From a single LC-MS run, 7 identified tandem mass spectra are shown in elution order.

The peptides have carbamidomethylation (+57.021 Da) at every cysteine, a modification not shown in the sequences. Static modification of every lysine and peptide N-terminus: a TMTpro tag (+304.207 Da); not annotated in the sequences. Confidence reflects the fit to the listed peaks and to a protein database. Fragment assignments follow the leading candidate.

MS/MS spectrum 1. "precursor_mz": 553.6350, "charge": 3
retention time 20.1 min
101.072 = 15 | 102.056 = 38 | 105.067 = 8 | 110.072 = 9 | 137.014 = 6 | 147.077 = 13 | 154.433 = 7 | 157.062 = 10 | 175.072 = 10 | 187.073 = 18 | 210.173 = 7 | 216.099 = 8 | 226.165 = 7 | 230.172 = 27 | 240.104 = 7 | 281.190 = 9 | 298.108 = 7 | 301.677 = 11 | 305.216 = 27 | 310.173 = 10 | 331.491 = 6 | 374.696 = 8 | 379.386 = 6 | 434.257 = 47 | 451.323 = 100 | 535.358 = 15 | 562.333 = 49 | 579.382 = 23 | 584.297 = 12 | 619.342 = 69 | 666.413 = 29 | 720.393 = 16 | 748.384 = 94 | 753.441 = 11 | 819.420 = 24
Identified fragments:
mz,ion
451.323,y1
226.165,y1^2
579.382,y2
666.413,y3
753.441,y4
434.257,b1
619.342,b3
748.384,b4
819.420,b5
720.393,a4
147.077,internal-SS-28
157.062,internal-SS-18
175.072,internal-SS
187.073,internal-GE
216.099,internal-SQ
101.072,imm Q
102.056,imm E
305.216,tag ion
Peptide: EQGEASSSQK
Match probability: 99%
Organism: Mus musculus; Residues whose order the peaks leave open: Q2-G3

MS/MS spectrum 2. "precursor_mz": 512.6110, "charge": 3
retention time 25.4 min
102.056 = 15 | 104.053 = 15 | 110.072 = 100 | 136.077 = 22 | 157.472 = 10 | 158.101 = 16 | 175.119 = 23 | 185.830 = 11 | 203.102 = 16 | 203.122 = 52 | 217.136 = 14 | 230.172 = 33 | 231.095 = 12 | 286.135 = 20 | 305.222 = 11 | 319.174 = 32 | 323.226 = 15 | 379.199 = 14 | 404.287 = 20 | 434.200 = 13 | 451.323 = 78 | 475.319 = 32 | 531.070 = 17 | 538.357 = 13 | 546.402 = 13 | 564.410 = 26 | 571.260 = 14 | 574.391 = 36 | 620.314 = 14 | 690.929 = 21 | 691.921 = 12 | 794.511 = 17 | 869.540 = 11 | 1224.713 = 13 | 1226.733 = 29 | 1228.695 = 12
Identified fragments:
mz,ion
175.119,y1
319.174,y3
434.200,y4
571.260,y5
286.135,y5^2
404.287,b1
475.319,b2
574.391,b3
546.402,a3
102.056,imm E
110.072,imm H
136.077,imm Y
Peptide: VAVVEYHDGSR
Match probability: 99%
Organism: Mus musculus; Residues whose order the peaks leave open: V4-Y6, G9-S10

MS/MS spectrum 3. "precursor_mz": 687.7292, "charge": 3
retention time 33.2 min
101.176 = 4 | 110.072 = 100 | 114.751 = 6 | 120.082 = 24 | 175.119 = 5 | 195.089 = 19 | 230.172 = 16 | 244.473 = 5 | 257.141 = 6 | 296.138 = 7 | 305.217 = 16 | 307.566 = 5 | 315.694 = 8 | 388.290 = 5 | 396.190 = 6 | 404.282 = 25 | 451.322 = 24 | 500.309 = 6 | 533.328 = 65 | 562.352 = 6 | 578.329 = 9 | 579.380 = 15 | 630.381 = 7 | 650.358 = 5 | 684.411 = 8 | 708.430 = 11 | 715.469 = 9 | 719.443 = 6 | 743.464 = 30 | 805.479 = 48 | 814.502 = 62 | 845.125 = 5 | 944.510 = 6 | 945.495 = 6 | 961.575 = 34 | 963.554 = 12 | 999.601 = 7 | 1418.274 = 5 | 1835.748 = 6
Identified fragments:
mz,ion
451.322,y1
579.380,y2
708.430,y3
805.479,y4
963.554,y6
404.282,b1
533.328,b2
630.381,b3
743.464,b4
814.502,b5
961.575,b6
578.329,b8^2
562.352,y2-17
715.469,a4
195.089,internal-HG
296.138,internal-HGT
110.072,imm H
120.082,imm F
305.217,tag ion
Peptide: VEPLAFHGTPEQK
Match probability: 99%
Organism: Mus musculus; Residues whose order the peaks leave open: none

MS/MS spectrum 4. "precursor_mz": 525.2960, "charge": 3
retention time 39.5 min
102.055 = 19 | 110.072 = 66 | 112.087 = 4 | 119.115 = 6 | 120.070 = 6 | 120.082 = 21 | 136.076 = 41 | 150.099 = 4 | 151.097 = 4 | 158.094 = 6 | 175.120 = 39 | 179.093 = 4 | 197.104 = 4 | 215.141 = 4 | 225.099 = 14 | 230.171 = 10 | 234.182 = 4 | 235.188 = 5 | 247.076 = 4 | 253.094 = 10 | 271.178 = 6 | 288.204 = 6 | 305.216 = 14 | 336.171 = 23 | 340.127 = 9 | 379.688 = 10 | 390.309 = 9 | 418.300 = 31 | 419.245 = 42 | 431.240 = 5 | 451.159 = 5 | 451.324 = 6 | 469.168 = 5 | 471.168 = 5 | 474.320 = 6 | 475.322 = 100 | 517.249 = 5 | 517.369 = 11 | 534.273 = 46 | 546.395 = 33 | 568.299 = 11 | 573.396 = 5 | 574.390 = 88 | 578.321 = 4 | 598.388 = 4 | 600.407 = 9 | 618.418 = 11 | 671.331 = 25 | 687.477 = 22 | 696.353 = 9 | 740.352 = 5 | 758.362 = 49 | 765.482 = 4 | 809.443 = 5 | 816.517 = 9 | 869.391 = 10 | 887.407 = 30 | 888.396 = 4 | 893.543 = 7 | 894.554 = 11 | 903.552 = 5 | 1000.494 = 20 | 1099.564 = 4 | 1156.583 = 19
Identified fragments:
mz,ion
175.120,y1
288.204,y2
419.245,y3
534.273,y4
671.331,y5
336.171,y5^2
758.362,y6
379.688,y6^2
887.407,y7
1000.494,y8
1099.564,y9
1156.583,y10
418.300,b1
475.322,b2
574.390,b3
687.477,b4
816.517,b5
903.552,b6
578.321,b8^2
158.094,y1-17
271.178,y2-17
517.249,y4-17
740.352,y6-18
869.391,y7-18
390.309,a1
546.395,a3
197.104,internal-SH-28
225.099,internal-SH
247.076,internal-DM
253.094,internal-HD
340.127,internal-SHD
469.168,internal-ESHD
471.168,internal-SHDM
102.055,imm E
110.072,imm H
112.087,imm R-17
305.216,tag ion
Peptide: LGVLESHDMLR
Match probability: 99%
Organism: Mus musculus; Residues whose order the peaks leave open: none
Probably mixed in: LVTFLQHQQR (3+), giving y3 431.240, b2 517.369, y4 568.299, b3 618.418, y5 696.353, b4 765.482, y6 809.443

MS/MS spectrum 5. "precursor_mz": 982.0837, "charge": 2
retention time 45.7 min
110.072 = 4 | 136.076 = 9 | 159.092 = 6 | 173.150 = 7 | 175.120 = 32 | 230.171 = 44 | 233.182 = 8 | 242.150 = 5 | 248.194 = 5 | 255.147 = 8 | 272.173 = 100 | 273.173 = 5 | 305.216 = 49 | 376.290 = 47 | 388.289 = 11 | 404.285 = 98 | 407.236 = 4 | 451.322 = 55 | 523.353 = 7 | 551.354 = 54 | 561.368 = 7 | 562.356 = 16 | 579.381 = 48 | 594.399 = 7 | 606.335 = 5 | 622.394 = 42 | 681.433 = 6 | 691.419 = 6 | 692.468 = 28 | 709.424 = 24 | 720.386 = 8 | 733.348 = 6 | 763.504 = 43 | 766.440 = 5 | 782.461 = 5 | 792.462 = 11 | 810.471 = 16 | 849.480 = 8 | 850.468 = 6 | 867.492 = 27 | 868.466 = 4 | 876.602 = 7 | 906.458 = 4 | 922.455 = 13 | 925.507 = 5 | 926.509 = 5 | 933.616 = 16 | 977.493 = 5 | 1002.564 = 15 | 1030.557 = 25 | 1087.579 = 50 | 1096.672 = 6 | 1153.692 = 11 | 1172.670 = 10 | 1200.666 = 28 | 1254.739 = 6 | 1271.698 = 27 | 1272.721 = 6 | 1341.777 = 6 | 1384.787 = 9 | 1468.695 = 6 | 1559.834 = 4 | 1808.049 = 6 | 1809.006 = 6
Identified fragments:
mz,ion
451.322,y1
579.381,y2
692.468,y3
763.504,y4
933.616,y6
1096.672,y7
1153.692,y8
1254.739,y9
1341.777,y10
404.285,b1
551.354,b2
622.394,b3
709.424,b4
810.471,b5
867.492,b6
1030.557,b7
1087.579,b8
1200.666,b9
1271.698,b10
1384.787,b11
561.368,y2-18
562.356,y2-17
691.419,b4-18
792.462,b5-18
849.480,b6-18
376.290,a1
523.353,a2
594.399,a3
681.433,a4
1002.564,a7
1172.670,a9
242.150,internal-IQ
136.076,imm Y
305.216,tag ion
Peptide: VFASTGYGIAIQK
Match probability: 99%
Organism: Mus musculus; Residues whose order the peaks leave open: none

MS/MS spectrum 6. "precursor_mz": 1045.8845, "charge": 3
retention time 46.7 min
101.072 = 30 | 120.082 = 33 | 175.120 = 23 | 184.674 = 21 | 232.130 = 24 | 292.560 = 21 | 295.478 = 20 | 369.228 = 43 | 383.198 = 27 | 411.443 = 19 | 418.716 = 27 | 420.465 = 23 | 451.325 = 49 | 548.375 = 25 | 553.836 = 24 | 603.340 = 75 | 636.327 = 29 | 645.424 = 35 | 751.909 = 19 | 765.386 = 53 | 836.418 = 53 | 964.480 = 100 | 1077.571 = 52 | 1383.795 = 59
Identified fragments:
mz,ion
175.120,y1
369.228,y3
603.340,y5
1383.795,y12
636.327,b3
765.386,b4
836.418,b5
964.480,b6
1077.571,b7
101.072,imm Q
120.082,imm F
Peptide: EAMEAQIQNFGQTPSQLLIEPHPPR
Match probability: 90%
Organism: Mus musculus; Residues whose order the peaks leave open: E1-M3, Q8-T13, P14-E20, P21-H22

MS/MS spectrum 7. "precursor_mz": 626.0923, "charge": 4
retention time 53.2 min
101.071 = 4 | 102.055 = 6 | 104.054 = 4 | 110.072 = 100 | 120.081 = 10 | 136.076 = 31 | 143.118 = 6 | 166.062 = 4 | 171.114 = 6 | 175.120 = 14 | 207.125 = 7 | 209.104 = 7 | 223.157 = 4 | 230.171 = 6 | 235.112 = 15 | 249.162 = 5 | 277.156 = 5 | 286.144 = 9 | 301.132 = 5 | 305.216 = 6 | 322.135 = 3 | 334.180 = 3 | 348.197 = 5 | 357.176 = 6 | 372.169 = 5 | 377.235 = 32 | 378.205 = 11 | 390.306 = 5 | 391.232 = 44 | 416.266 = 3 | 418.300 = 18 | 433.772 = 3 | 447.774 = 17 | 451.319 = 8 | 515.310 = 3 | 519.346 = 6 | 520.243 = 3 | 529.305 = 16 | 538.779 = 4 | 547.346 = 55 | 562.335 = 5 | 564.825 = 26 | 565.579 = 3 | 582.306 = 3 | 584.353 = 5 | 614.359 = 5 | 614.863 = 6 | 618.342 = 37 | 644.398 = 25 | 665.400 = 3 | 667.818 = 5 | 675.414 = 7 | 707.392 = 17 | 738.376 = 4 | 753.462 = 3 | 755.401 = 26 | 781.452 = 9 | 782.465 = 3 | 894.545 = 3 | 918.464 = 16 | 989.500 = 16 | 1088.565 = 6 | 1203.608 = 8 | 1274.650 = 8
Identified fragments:
mz,ion
175.120,y1
416.266,y3
618.342,y5
755.401,y6
378.205,y6^2
918.464,y7
989.500,y8
1088.565,y9
1203.608,y10
418.300,b1
547.346,b2
644.398,b3
781.452,b4
391.232,b4^2
894.545,b5
447.774,b5^2
529.305,b6^2
564.825,b7^2
614.359,b8^2
707.392,b10^2
738.376,y6-17
390.306,a1
519.346,a2
753.462,a4
143.118,internal-AV-28
171.114,internal-AV
209.104,internal-HA
249.162,internal-IY-28
277.156,internal-IY
301.132,internal-YH
334.180,internal-YAV
357.176,internal-AVAD
372.169,internal-AYH
582.306,internal-PHIYA
101.071,imm Q
102.055,imm E
104.054,imm M
110.072,imm H
136.076,imm Y
305.216,tag ion
614.863,b8^2 iso1
Peptide: LEPHIYAVADVAYHAMLQR
Match probability: 99%
Organism: Mus musculus; Residues whose order the peaks leave open: A15-M16, L17-Q18

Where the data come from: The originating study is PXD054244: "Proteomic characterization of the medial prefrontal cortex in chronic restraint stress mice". Biological source: Mus musculus. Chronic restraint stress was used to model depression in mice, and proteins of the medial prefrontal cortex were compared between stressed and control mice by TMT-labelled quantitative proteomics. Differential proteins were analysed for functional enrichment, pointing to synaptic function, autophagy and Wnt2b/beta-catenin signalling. Enzyme: trypsin. Mass spectrometer: Orbitrap Fusion Lumos.